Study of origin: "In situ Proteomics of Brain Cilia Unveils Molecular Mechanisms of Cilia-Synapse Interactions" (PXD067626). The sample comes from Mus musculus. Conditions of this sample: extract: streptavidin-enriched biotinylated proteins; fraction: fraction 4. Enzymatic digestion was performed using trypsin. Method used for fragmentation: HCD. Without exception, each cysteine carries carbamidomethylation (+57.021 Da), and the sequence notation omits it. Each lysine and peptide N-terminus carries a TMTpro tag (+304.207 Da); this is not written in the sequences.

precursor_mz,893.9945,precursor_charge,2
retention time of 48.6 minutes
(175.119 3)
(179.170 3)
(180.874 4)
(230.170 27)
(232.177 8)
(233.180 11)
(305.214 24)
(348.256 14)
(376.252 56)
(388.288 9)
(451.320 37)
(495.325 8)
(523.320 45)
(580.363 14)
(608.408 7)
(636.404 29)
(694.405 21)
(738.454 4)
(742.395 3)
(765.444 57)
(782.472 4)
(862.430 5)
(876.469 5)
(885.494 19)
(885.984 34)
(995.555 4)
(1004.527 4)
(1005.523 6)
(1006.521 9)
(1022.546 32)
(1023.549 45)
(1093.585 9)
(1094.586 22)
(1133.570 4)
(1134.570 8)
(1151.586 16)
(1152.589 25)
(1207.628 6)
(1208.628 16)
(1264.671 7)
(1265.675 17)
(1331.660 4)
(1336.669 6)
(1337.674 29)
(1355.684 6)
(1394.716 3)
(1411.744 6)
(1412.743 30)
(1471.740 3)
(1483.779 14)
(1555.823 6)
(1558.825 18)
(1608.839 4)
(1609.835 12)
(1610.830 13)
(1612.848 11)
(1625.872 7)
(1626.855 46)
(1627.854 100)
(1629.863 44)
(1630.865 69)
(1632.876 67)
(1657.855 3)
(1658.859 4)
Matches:
1. AFIEQEANEK [0.99]
Chemical formula: C67[13C]14H129N15[15N]4O25 | Theoretical neutral mass: 1785.9758 Da | Precursor error: -0.8 ppm | Explained intensity: 35% | Cleavages seen: 8 of 9 | Peptide ends: one end was not made by the enzyme
Fragment matches: 305.21 is tag ion, 348.26 is a1, 376.25 is b1, 451.32 is y1, 495.33 is a2, 523.32 is b2, 580.36 is y2, 608.41 is a3, 636.40 is b3, 694.41 is y3, 765.44 is b4, 1005.52 is b6-NH3, 1022.55 is b6, 1093.59 is b7, 1133.57 is y7-H2O, 1134.57 is y7-NH3, 1151.59 is y7, 1207.63 is b8, 1264.67 is y8, 1336.67 is b9, 1394.72 is y9-NH3, 1411.74 is y9